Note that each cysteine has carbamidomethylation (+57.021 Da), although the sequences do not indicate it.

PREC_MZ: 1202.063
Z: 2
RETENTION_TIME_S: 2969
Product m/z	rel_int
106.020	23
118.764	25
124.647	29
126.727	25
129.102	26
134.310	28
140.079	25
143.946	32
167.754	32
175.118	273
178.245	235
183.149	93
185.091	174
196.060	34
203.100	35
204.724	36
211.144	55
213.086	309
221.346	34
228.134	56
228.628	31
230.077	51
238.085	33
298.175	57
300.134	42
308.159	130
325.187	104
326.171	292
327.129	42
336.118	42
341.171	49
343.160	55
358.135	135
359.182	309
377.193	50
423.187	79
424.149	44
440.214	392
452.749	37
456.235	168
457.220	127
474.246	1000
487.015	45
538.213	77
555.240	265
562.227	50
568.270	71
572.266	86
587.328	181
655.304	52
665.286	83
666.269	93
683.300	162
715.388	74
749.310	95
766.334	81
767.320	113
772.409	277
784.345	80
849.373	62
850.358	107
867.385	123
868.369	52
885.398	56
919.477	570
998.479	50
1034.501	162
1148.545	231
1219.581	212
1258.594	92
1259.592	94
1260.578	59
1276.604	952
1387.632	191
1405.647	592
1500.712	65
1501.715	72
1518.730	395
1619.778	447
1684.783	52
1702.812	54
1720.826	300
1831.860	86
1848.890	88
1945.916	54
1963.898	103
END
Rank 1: DPINDQTTLEGANDFGQLPW[+15.9949]R (fairly confident)
Modified residues: oxidation on W20
Chemical formula: C104H155N29O37
Intensity explained: 88%
Observed mass: 2402.111 Da
Residues whose order the peaks leave open: D1-P2
Labelled peaks:
474.25 y3
1276.60 y11
1405.65 y12
919.48 y7
1619.78 y14
1518.73 y13
440.21 b4
213.09 b2
359.18 y2-H2O
1720.83 y15
326.17 b3
772.41 y6
175.12 y1
555.24 b5
1148.55 y9
1219.58 y10
1387.63 y12-H2O
587.33 y4
185.09 a2
456.24 y3-H2O
1034.50 y8
683.30 b6
358.14 internal NDQ
308.16 b3-H2O
457.22 y3-NH3
867.39 b8-H2O
767.32 b7-NH3
325.19 internal PIN
1963.90 y17
1259.59 y11-H2O 13C
666.27 b6-NH3
183.15 internal PI-CO
1258.59 y11-H2O
1848.89 y16
1831.86 y16-NH3
665.29 b6-H2O
766.33 b7-H2O
784.35 b7
423.19 b4-NH3
538.21 b5-NH3
715.39 y5
1501.72 y13-NH3
568.27 internal PINDQ
1500.71 y13-H2O
298.18 a3
228.13 internal IN
885.40 b8
343.16 internal IND
211.14 internal PI
1945.92 y17-H2O
1702.81 y15-H2O
868.37 b8-NH3
655.30 a6
230.08 internal ND
377.19 y2
998.48 b9
300.13 internal PW[+15.9949]
203.10 internal TT

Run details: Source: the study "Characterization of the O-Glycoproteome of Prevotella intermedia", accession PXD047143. The sample is from Prevotella intermedia ATCC 25611 = DSM 20706. The sample: strain: ATCC 25611. Proteins were proteolysed with trypsin. The mass spectrometer used for acquisition was Orbitrap Fusion Lumos.